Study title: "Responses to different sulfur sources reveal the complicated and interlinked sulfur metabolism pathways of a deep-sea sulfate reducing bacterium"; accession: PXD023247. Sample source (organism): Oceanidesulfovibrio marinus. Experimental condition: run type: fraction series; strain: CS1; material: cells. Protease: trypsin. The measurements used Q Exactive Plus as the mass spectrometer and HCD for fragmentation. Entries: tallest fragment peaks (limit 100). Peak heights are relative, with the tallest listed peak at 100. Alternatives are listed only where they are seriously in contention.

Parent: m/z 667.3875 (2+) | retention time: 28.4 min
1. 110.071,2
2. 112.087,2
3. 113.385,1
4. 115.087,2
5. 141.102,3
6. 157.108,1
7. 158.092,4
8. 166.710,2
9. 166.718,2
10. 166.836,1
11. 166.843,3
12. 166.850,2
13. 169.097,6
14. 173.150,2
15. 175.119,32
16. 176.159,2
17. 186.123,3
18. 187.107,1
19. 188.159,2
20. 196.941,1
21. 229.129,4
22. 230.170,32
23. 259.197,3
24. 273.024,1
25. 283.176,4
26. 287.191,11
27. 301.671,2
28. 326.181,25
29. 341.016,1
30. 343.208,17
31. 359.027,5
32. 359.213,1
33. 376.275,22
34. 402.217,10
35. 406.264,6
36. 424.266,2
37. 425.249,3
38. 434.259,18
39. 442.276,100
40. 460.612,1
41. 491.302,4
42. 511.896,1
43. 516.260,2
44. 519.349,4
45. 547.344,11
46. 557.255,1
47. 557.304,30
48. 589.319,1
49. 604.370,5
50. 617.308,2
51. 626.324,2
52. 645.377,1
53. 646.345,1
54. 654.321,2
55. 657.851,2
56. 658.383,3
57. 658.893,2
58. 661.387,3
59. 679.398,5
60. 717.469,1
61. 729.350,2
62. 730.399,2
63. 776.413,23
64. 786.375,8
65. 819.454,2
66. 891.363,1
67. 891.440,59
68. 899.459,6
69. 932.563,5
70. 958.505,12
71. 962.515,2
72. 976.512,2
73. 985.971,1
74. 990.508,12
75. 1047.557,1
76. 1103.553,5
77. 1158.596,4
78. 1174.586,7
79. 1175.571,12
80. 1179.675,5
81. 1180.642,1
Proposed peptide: (tmt)-GDGGTLLDK(tmt) (0.90)
Elemental formula: C52[13C]8H102N12[15N]2O19
Monoisotopic mass: 1332.7655 Da
Explained intensity: 18%
Bonds covered: 7 of 8
Species: Oceanidesulfovibrio marinus
Stretches of unproven order: none
Peak identities: whole tag at 230.170 | a1 at 259.197 | b1 at 287.191 | y1 at 376.275 | b2 at 402.217 | y2 at 491.302 | b4 at 516.260 | b5 at 617.308 | p-H2O^2 at 658.383 | y4 at 717.469 | b6 at 730.399 | y7 at 932.563 | b8 at 958.505